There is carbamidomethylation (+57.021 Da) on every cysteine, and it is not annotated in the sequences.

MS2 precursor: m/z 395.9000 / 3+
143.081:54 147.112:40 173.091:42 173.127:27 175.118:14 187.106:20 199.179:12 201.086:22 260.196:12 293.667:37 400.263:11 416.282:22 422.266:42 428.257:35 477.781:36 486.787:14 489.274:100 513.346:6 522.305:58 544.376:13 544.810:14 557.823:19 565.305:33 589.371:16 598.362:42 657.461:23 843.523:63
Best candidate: AAAEGELKGVLK, probability 99%
Modified residues: none
Chemical formula: C52H92N14O17
Precursor mass error: +1.4 ppm
Intensity explained: 56%
Cleavages seen: 9 of 11
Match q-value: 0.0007
Order not fixed by the main ion series: G5-E6, G9-V10
Peak assignments: 143.08 -> b2; 147.11 -> y1; 173.09 -> int AE-CO; 201.09 -> int AE; 260.20 -> y2; 416.28 -> y4; 422.27 -> y8^2+; 477.78 -> y9-H2O^2+; 486.79 -> y9^2+; 522.31 -> y10^2+; 544.38 -> y5; 557.82 -> y11^2+; 657.46 -> y6; 843.52 -> y8

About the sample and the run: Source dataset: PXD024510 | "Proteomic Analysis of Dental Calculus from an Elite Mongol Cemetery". Sample details: organism: Homo sapiens; material: dental calculus (archaeological); extract: SP3 protein extraction, trypsin digest. Peptides were generated by digestion with trypsin. Acquisition instrument: Q Exactive.